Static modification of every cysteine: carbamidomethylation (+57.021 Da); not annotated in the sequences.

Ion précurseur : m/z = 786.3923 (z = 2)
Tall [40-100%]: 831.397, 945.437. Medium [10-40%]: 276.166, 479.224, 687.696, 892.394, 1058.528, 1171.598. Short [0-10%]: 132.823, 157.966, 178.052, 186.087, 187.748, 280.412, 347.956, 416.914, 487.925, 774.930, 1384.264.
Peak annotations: y2 = 276.166 | y7 = 831.397 | y8 = 945.437 | y9 = 1058.528 | y10 = 1171.598 | b2 = 186.087
Likeliest peptide: ANGGTLINPNTQDTR (90%)
Modifications: none
Elemental formula: C63H106N22O25
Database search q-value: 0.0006
Protein: Periplasmic chaperone for outer membrane proteins SurA (SAMN05444388_11337, A0A1M5U7T8)
Position in protein: 357-371
Organism: Flavobacterium johnsoniae
Observed mass: 1570.770 Da
Order taken from the database: A1-N2, G3-T5, P9-D13, T14-R15

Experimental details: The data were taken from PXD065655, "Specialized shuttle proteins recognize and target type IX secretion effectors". Sampled organism(s): Flavobacterium johnsoniae. Conditions of this sample: strain: CJ1827 (streptomycin-resistant derivative of ATCC 17061); material: cell lysate; medium: Casitone Yeast Extract (CYE); extract: anti-GFP co-immunoprecipitation after DSSO cross-linking. Proteolytic enzyme: trypsin. Source instrument: Q Exactive Plus. Fragment peaks have been charge-reduced to 1+ wherever their charge could be determined.